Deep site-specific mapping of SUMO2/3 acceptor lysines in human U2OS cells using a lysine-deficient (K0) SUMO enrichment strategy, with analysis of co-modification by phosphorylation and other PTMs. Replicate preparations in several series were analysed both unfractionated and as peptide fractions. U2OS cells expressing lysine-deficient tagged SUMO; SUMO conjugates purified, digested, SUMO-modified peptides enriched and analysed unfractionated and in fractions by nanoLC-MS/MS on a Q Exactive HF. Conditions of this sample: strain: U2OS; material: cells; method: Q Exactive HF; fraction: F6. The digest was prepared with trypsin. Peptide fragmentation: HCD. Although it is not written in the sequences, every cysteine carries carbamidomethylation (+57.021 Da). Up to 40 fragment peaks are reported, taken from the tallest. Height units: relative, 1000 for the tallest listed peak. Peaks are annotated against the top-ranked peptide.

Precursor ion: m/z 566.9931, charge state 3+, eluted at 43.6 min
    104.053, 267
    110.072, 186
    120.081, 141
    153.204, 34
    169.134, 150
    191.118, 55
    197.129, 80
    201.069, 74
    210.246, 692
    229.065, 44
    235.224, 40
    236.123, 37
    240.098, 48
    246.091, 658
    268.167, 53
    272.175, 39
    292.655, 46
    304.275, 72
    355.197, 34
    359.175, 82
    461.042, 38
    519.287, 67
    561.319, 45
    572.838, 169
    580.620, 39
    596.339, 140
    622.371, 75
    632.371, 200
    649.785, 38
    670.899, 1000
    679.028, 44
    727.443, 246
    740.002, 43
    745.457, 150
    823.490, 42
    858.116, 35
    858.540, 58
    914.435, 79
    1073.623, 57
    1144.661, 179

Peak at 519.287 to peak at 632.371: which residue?
The gap amounts to 113.084; the matching residue is leucine or isoleucine (L/I) at residue mass 113.084.

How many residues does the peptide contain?
Its length is 15 residues.

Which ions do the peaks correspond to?
670.899 is y12^2; 246.091 is b2; 104.053 is immonium M; 727.443 is y13^2; 632.371 is y5; 1144.661 is y10; 572.838 is y10^2; 169.134 is int. PV-CO; 745.457 is y6; 596.339 is int. PVASQL; 359.175 is b3; 197.129 is int. PV; 622.371 is y11^2; 519.287 is y4; 858.540 is y7; 1073.623 is y9; 268.167 is int. PVA; 561.319 is precursor-NH3^3; 229.065 is b2-NH3; 355.197 is int. PVAS

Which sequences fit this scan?
MNLPVASQLIISERK
Estimated probability: 99%

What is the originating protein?
Zinc finger protein 658 (ZNF658, Q5TYW1), residues 144 to 158.

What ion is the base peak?
Ion: y12^2. m/z: 670.899. Corresponds to the last 12 residues (PVASQLIISERK), charge 2+.